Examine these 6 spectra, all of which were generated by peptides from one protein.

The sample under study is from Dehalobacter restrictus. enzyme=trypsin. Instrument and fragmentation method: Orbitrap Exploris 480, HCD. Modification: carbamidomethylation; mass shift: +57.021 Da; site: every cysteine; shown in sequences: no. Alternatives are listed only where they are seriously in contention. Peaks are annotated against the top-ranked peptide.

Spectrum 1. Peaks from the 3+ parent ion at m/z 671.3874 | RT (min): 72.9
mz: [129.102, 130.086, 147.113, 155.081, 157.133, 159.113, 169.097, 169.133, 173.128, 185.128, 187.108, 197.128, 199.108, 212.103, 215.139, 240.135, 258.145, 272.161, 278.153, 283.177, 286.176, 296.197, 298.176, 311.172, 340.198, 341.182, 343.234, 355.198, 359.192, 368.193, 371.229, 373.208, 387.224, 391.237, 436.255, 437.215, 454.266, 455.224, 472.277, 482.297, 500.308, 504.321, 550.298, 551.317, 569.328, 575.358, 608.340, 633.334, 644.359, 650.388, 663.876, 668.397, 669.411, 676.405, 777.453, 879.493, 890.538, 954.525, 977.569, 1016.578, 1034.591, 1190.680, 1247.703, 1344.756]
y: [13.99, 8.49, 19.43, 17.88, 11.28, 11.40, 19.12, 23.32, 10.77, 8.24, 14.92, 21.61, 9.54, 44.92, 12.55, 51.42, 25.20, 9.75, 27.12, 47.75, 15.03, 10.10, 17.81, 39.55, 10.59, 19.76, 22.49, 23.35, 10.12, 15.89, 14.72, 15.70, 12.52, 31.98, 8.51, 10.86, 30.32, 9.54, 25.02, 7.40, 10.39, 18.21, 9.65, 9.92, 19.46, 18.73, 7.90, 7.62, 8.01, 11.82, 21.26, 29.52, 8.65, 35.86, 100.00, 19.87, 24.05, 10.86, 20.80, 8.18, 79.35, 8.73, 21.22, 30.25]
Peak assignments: y1-H2O 129.102, y1-NH3 130.086, y1 147.113, internal-PG 155.081, internal-AI-CO 157.133, a2 159.113, b2-H2O 169.097, internal-PV-CO 169.133, internal-AI 185.128, b2 187.108, internal-PV 197.128, internal-TP 199.108, internal-PGG 212.103, internal-IT 215.139, b3-H2O 240.135, b3 258.145, internal-SAI 272.161, y2 278.153, internal-AIT 286.176, internal-TPV 298.176, internal-VPGG 311.172, a4 343.234, internal-GSIT 359.192, internal-PGGVG 368.193, b4 371.229, internal-SAIT 373.208, internal-ITTA 387.224, y3 391.237, b5-H2O 454.266, internal-PGGVGS 455.224, b5 472.277, y4 504.321, b6-H2O 551.317, b6 569.328, y5 575.358, b7-H2O 650.388, y14-H2O(2+) 663.876, b7 668.397, y6 676.405, y7 777.453, b10 879.493, y8 890.538, y9 977.569, y10-H2O 1016.578, y10 1034.591, y12 1190.680, y13 1247.703, y14 1344.756
Match: VSAITPVPGGVGSITTAILMK (prob. 0.99)

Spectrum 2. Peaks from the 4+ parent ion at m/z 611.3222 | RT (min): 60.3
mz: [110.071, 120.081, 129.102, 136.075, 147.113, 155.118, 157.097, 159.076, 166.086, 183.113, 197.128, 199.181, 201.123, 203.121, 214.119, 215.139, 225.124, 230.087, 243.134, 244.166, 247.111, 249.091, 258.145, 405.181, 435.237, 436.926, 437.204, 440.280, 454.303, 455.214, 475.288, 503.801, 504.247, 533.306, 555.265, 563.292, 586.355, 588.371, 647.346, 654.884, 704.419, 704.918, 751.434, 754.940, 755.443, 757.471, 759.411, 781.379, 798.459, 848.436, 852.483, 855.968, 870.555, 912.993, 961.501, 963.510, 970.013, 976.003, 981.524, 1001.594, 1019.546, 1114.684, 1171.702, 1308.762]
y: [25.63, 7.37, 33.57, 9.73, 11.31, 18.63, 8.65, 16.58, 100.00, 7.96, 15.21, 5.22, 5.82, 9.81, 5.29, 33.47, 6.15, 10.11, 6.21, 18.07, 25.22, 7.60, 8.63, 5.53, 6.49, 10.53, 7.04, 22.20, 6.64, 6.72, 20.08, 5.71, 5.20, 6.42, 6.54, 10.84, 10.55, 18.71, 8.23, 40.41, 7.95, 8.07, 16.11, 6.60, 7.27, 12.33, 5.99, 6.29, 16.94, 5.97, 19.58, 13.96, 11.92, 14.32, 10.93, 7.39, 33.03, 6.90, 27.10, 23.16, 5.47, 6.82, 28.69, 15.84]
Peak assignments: imm. H 110.071, imm. F 120.081, y1-H2O 129.102, y1 147.113, internal-GV 157.097, internal-TG 159.076, b2-CH4SO 183.113, internal-TV 201.123, internal-VN 214.119, y2 244.166, b2 247.111, internal-M(ox)T 249.091, internal-TGV 258.145, b4 405.181, y11(3+) 436.926, y4 454.303, b5 504.247, y10(2+) 586.355, y11(2+) 654.884, y12(2+) 704.419, y12(2+) 13C 704.918, y13(2+) 754.940, y13(2+) 13C 755.443, y6 757.471, y14(2+) 798.459, y15(2+) 855.968, y7 870.555, y16(2+) 912.993, y17-NH3(2+) 961.501, y17(2+) 970.013, y8 1001.594, y18(2+) 1019.546, y9 1114.684, y10 1171.702, y11 1308.762
Match: VM(ox)TGVNNDSTVHGIMLFRPLPK (prob. 0.99)

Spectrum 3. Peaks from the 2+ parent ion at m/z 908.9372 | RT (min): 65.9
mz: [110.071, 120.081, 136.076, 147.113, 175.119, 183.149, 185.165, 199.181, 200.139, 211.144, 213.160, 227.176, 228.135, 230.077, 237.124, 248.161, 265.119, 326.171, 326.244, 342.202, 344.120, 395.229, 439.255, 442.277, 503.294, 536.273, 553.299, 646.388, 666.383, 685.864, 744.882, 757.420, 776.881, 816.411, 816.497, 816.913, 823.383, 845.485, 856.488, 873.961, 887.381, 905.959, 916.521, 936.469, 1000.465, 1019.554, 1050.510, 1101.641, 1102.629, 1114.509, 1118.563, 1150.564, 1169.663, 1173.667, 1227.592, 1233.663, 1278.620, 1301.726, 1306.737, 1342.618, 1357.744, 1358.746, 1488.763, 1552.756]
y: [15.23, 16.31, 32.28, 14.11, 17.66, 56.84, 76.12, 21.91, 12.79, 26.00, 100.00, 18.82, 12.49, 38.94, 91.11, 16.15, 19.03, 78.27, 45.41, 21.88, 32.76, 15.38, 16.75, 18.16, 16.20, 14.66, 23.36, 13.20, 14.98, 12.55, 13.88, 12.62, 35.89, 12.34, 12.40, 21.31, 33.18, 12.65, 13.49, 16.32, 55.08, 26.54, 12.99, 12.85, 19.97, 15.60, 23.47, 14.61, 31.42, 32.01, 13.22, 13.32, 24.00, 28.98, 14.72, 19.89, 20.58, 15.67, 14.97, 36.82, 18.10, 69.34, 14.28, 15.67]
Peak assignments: imm. F 120.081, imm. Y 136.076, y1 147.113, a2 237.124, y2 248.161, b2 265.119, internal-PLD 326.171, internal-LDL 342.202, y3 395.229, internal-PLDL 439.255, internal-PLDLN 553.299, internal-PLDLNI 666.383, y13-CH4SO(2+) 744.882, y13(2+) 776.881, y7-CH4SO 823.383, y7 887.381, y8-CH4SO 936.469, y8 1000.465, y9-CH4SO 1050.510, y9 1114.509, y10 1227.592, y11-CH4SO 1278.620, y11 1342.618, y13-CH4SO 1488.763, y13 1552.756
Match: TYPLDLNISM(ox)EEFTK (prob. 0.99)
Probable second peptide in the scan: VILVGTETTPDDIHGM(ox)LAAQGILTSR/3 at m/z 908.81, with y1 175.119, b2 213.160, b3 326.244, y6 646.388, y8 845.485, y9 916.521, y12 1233.663

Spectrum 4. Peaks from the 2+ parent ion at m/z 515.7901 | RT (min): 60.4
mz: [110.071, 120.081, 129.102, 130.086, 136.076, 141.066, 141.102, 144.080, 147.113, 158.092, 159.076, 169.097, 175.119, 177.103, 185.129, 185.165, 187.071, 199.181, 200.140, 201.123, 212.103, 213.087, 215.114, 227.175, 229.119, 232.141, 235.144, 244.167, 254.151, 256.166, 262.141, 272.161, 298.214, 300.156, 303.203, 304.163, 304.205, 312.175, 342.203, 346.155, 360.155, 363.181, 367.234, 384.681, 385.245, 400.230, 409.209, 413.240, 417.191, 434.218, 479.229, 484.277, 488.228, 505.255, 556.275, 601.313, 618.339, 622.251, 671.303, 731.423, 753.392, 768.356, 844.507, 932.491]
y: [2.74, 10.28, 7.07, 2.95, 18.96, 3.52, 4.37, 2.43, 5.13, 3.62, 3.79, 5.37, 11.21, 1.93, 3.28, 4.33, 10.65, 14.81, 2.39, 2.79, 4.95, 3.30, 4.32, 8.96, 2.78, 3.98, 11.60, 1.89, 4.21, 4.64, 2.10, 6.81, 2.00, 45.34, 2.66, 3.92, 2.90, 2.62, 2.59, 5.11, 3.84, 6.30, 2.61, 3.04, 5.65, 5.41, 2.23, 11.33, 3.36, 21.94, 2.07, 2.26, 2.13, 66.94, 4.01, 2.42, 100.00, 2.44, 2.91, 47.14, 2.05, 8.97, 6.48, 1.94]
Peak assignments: y1-NH3 158.092, a2 159.076, y1 175.119, internal-IA 185.129, b2 187.071, internal-II-CO 199.181, internal-DI-CO 201.123, y2-NH3 215.114, internal-II 227.175, internal-DI 229.119, y2 232.141, internal-IAA 256.166, a3 272.161, internal-IIA 298.214, b3 300.156, internal-DII 342.203, y3-NH3 346.155, y3 363.181, a4 385.245, b4 413.240, y4-NH3 417.191, y4 434.218, y5-NH3 488.228, y5 505.255, y6-NH3 601.313, y6 618.339, y7 731.423, y8 844.507
Match: ADIIIAAMGR (prob. 0.99)

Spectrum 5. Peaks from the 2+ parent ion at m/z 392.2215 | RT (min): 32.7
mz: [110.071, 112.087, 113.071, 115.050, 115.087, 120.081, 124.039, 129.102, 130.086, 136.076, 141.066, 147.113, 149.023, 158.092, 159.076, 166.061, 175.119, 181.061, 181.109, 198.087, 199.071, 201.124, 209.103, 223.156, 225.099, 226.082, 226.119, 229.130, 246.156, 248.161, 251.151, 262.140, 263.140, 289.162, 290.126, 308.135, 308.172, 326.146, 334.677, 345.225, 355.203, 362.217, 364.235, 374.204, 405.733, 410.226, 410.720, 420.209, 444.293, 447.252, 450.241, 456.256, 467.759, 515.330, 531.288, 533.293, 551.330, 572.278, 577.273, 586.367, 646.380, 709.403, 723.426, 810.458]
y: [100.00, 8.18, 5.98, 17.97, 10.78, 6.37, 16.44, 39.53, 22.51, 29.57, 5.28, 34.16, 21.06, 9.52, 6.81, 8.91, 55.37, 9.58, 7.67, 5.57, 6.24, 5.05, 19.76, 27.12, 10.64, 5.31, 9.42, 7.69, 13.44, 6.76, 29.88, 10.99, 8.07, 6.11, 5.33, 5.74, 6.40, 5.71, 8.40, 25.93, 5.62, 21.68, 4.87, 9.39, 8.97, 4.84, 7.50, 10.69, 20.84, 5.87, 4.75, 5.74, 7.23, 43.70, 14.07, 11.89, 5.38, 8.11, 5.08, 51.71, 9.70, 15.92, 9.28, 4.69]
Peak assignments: imm. H 110.071, y1-H2O 129.102, y1-NH3 130.086, y1 147.113, a2 223.156, b2 251.151, y2 262.140, b3 364.235, y4 420.209, y5 533.293, y6 646.380
Match: HLISADK (prob. 0.99)
Probable second peptide in the scan: GGM(ox)TSHAAVVAR/3 at m/z 391.53, with b2 115.050, y1 175.119, y2 246.156, y3 345.225, y4 444.293, y5 515.330, y6 586.367, y7 723.426, y8 810.458

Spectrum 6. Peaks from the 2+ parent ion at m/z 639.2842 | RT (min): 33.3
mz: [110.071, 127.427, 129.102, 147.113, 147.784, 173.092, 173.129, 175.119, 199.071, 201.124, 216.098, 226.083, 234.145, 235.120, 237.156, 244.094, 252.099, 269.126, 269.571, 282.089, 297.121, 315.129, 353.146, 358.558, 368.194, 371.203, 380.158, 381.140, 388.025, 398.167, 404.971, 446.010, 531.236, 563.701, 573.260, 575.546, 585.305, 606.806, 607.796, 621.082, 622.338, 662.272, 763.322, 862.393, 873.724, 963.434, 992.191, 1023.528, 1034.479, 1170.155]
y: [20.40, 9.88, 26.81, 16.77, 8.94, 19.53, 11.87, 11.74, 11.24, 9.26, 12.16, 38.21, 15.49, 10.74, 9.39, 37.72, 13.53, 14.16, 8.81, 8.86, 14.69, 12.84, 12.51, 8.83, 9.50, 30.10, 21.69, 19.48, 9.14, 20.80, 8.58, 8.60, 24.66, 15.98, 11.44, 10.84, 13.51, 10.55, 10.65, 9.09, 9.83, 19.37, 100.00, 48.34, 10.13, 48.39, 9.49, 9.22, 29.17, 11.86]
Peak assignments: imm. H 110.071, y1-H2O 129.102, y1 147.113, internal-AT 173.092, internal-TV-CO 173.129, internal-TV 201.124, a2 216.098, b2-H2O 226.083, y2 234.145, b2 244.094, b3-H2O 297.121, b3 315.129, y3 371.203, b4-H2O 398.167, y4 531.236, y5 662.272, y6 763.322, y7 862.393, y8 963.434, y9 1034.479
Match: ENATVTMCHSK (prob. 0.99)

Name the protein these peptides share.
Bifunctional protein FolD (folD, A0A857DF67).

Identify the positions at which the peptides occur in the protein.
TYPLDLNISMEEFTK (65-79), VMTGVNNDSTVHGIMLFRPLPK (80-101), HLISADK (110-116), ENATVTMCHSK (181-191), ADIIIAAMGR (202-211), VSAITPVPGGVGSITTAILMK (252-272).

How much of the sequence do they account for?
The protein has 283 residues and they cover 86 of them (30%).